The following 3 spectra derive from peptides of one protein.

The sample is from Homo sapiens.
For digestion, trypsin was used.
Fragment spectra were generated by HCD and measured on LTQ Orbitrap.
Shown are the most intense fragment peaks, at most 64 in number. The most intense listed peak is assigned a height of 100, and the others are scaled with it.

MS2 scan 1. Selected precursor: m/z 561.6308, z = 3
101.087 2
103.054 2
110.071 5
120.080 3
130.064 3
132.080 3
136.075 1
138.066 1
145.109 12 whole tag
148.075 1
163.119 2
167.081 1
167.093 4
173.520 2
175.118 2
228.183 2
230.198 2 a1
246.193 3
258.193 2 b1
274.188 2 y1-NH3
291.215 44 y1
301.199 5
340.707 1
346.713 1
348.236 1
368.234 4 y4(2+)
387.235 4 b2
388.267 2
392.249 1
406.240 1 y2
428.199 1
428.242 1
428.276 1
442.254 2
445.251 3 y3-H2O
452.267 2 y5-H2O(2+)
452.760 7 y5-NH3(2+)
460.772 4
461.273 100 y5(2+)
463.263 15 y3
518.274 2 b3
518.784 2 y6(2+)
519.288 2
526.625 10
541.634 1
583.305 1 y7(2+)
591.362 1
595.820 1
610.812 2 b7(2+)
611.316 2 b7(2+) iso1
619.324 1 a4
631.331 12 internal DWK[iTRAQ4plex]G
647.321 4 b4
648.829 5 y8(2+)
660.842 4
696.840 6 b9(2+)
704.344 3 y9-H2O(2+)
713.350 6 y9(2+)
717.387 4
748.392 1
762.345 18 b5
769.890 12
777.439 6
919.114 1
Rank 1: [iTRAQ4plex]-IEMEDWK[iTRAQ4plex]GDK[iTRAQ4plex], 0.99

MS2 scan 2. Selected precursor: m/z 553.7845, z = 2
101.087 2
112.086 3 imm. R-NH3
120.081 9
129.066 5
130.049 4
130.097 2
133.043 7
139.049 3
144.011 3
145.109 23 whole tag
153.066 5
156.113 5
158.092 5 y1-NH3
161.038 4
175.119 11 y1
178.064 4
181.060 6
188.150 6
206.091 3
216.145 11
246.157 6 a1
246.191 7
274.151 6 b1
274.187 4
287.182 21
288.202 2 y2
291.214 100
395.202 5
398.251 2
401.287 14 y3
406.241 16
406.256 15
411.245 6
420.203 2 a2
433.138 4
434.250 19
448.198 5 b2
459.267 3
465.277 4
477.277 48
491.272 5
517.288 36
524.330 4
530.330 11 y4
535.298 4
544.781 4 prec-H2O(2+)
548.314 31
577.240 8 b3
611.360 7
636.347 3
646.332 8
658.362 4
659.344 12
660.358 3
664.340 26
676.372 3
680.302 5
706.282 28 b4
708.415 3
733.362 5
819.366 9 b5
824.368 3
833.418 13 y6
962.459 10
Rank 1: [iTRAQ4plex]-EC[Propionamide]EEIIR, 0.90

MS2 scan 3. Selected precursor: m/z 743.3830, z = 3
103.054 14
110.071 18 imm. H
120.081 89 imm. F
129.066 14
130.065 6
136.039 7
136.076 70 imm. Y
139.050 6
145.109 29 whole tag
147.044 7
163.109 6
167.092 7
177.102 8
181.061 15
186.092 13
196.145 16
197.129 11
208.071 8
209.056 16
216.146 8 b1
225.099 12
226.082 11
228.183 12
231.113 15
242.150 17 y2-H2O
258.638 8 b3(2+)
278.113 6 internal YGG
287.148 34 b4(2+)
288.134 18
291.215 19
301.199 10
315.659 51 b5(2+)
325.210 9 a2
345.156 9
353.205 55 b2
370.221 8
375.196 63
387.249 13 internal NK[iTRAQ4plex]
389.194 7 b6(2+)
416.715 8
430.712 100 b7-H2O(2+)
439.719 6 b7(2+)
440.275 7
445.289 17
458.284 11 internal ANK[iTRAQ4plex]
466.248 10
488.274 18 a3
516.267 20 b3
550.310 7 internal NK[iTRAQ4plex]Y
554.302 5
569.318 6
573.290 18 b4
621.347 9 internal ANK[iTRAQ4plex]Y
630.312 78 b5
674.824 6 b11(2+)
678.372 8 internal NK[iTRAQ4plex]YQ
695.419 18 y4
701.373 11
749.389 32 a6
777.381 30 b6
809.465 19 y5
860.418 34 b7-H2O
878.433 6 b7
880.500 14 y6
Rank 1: [iTRAQ4plex]-AHYGGFTVQNEANK[iTRAQ4plex]YQI, 0.99

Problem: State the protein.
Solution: Fibrinogen beta chain (FGB, P02675).

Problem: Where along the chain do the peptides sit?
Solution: ECEEIIR (240-246), IEMEDWKGDK (342-351), AHYGGFTVQNEANKYQI (354-370).

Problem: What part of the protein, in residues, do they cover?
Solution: 34 of 491 residues, which is 7%.